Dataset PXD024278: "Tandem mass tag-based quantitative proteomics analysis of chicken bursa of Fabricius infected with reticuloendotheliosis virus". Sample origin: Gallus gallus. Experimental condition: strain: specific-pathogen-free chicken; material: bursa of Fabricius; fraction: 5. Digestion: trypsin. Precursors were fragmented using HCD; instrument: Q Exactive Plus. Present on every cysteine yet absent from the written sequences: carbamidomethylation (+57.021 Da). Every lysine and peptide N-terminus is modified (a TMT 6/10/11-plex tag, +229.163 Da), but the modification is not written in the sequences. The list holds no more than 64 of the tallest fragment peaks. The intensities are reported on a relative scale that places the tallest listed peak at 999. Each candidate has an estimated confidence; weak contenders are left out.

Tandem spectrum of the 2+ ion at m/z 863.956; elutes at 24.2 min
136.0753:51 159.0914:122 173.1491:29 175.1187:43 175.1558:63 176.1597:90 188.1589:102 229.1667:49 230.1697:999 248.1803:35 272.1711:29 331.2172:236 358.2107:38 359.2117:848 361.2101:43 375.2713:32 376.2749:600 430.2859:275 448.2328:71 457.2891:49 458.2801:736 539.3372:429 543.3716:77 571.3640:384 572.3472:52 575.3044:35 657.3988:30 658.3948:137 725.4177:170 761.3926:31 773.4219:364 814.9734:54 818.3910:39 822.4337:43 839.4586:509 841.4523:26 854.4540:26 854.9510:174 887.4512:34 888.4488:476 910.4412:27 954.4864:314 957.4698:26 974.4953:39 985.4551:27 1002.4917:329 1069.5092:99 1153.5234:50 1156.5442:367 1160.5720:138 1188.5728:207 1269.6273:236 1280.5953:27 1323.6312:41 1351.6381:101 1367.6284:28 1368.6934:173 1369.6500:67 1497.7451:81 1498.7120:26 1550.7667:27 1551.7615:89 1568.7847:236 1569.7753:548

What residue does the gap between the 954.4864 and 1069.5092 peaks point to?
The step is 115.0228; aspartate (D) has residue mass 115.0269 and matches it.

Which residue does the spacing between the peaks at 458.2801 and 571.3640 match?
It works out to 113.0839, which fits leucine or isoleucine (L/I) (residue mass 113.0841).

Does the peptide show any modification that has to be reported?
The answer is no.

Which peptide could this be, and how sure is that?
EVISDDNWYK 99%

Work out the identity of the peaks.
| m/z | ion |
|---|---|
| 136.0753 | imm Y |
| 159.0914 | imm W |
| 230.1697 | whole tag |
| 331.2172 | a1 |
| 359.2117 | b1 |
| 376.2749 | y1 |
| 430.2859 | a2 |
| 458.2801 | b2 |
| 539.3372 | y2 |
| 543.3716 | a3 |
| 571.3640 | b3 |
| 658.3948 | b4 |
| 725.4177 | y3 |
| 773.4219 | b5 |
| 822.4337 | y4-NH3 |
| 839.4586 | y4 |
| 854.9510 | precursor-H2O²⁺ |
| 888.4488 | b6 |
| 954.4864 | y5 |
| 974.4953 | a7 |
| 1002.4917 | b7 |
| 1069.5092 | y6 |
| 1156.5442 | y7 |
| 1160.5720 | a8 |
| 1188.5728 | b8 |
| 1269.6273 | y8 |
| 1323.6312 | a9 |
| 1351.6381 | b9 |
| 1368.6934 | y9 |

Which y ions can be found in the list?
y1, y2, y3, y4, y5, y6, y7, y8 and y9.

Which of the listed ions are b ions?
b1, b2, b3, b4, b5, b6, b7, b8 and b9.

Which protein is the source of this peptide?
Medium-chain acyl-CoA ligase ACSF2, mitochondrial (ACSF2, A0A8V1AJQ5), residues 668 to 677.